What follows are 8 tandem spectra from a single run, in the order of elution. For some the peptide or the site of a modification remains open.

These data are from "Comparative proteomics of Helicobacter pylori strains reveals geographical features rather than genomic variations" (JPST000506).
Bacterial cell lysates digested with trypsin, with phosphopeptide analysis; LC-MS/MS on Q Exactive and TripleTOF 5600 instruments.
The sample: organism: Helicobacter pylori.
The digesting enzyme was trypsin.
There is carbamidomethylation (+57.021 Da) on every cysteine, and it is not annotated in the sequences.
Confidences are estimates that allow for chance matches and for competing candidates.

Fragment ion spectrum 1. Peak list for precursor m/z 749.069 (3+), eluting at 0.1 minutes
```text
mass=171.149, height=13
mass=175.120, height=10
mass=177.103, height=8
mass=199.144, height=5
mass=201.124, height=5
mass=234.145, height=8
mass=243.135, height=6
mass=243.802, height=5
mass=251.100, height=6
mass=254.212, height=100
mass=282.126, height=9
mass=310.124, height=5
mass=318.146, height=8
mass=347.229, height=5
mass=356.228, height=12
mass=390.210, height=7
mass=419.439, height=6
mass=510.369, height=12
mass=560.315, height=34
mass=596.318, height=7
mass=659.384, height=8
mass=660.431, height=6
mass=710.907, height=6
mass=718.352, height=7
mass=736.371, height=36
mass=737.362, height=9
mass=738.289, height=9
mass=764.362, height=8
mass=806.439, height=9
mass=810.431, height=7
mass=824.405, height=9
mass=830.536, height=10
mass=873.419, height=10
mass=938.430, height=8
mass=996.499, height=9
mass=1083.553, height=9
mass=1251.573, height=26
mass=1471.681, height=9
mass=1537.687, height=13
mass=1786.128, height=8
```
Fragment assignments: none
Top hit: no confident match

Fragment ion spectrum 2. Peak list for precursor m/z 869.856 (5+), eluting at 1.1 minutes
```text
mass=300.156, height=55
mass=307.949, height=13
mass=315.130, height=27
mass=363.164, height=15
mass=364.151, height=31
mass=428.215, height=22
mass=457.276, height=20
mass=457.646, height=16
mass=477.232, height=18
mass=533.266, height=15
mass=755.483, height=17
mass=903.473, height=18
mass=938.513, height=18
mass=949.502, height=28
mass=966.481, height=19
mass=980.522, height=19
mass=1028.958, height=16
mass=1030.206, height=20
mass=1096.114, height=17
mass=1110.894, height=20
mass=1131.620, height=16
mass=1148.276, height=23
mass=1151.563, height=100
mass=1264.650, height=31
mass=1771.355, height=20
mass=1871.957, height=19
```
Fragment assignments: none
Top hit: no confident match

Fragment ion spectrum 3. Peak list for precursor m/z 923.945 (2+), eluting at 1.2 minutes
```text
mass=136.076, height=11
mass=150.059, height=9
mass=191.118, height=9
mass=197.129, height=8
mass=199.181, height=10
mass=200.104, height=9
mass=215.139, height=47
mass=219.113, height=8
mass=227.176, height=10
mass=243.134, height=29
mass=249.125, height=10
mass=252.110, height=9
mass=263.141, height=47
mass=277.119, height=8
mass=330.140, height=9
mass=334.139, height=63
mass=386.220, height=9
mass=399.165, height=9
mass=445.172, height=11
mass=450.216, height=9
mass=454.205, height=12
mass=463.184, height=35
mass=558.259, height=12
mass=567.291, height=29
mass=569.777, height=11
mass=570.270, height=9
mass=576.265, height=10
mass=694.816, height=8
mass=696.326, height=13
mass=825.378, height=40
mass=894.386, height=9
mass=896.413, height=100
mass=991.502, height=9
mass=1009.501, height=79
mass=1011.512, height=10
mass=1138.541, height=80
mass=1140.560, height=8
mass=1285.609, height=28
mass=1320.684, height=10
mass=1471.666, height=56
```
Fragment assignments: none
Top hit: not identified

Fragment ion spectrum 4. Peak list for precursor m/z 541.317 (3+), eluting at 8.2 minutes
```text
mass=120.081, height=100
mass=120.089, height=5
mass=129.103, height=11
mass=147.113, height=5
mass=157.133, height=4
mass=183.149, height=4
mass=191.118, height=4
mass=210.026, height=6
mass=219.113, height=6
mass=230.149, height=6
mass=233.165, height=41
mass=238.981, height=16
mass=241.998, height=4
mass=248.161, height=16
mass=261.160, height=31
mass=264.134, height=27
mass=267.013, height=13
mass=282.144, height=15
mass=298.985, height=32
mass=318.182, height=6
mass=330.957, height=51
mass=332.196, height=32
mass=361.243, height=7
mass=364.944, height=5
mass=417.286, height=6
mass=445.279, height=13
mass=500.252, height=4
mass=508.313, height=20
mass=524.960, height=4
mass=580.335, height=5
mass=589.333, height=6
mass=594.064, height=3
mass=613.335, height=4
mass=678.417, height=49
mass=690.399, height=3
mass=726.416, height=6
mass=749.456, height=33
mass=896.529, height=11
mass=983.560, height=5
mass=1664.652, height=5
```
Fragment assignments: none
Top hit: no peptide assigned

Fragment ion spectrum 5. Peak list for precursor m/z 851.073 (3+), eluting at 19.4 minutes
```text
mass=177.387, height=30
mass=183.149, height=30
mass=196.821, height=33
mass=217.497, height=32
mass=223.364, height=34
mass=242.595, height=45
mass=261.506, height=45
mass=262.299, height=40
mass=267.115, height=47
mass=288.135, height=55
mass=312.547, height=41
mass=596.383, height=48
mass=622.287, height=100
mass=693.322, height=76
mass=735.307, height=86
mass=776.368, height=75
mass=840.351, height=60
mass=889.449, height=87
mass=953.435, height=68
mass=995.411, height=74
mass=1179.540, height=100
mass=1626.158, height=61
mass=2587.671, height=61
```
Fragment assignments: none
Top hit: no reliable match

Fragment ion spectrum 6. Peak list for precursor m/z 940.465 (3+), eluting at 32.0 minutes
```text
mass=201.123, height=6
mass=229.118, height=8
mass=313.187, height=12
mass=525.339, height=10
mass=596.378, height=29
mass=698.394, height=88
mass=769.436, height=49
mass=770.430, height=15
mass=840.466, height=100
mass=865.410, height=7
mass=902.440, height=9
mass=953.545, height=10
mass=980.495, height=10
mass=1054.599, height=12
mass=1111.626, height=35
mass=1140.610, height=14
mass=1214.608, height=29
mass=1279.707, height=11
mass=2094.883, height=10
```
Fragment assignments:
| m/z | ion |
|---|---|
| 1214.608 | y20++ |
| 229.118 | b2 |
| 1279.707 | b11 |
| 201.123 | a2 |
Top hit: LDYIKNLFGSKCHSGWLSFMYPR [low, 60%]; alternatively something else [low, 40%]

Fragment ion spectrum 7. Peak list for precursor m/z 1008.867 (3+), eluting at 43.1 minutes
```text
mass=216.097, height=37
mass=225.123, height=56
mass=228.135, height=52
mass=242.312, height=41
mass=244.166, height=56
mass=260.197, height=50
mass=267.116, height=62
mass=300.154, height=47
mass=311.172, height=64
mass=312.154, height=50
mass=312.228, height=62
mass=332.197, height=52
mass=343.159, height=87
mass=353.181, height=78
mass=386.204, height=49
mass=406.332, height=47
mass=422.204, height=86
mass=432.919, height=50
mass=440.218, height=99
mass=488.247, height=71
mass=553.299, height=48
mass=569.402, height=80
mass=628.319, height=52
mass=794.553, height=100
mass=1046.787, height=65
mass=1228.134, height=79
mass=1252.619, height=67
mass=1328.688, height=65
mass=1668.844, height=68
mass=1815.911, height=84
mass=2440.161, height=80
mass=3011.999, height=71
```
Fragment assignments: none
Top hit: none found

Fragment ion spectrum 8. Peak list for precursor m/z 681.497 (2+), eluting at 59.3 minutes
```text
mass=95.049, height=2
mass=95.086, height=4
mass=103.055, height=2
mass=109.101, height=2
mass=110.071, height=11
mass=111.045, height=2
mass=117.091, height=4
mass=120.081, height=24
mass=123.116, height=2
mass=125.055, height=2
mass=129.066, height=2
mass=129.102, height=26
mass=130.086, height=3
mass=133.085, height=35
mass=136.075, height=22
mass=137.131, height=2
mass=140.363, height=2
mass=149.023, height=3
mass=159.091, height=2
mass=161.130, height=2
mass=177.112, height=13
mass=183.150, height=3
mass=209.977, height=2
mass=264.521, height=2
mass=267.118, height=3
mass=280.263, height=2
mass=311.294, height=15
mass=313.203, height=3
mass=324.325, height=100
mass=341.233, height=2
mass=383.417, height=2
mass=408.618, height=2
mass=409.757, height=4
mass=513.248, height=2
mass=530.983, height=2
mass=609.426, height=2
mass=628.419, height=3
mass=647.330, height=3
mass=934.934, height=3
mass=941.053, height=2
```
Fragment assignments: none
Top hit: none found